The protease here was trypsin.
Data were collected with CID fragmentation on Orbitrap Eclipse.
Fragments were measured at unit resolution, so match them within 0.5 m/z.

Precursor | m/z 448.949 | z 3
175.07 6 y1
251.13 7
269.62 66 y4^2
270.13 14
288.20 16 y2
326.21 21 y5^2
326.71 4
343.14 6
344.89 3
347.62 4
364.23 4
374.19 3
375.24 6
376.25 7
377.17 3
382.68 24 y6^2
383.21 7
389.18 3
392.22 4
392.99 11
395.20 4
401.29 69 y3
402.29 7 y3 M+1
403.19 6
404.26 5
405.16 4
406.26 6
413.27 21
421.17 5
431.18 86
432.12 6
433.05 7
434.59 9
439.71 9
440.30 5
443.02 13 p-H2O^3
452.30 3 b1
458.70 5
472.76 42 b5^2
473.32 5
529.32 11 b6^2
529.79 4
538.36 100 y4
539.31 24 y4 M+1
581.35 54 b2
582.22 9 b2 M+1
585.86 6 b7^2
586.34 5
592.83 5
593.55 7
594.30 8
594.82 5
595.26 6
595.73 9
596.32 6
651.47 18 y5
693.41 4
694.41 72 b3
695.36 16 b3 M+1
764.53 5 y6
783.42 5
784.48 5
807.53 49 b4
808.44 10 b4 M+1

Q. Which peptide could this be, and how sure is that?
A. (tmtpro)-FELLHLIR
Conf.: 99%

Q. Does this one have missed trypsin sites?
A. The peptide contains none.

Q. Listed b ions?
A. b1, b2, b3, b4, b5, b6 and b7.

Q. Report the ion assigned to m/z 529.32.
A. At m/z 529.32 the ion is b6^2, which denotes the first 6 residues (FELLHL), charge 2+.

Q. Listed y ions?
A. y1, y2, y3, y4, y5 and y6.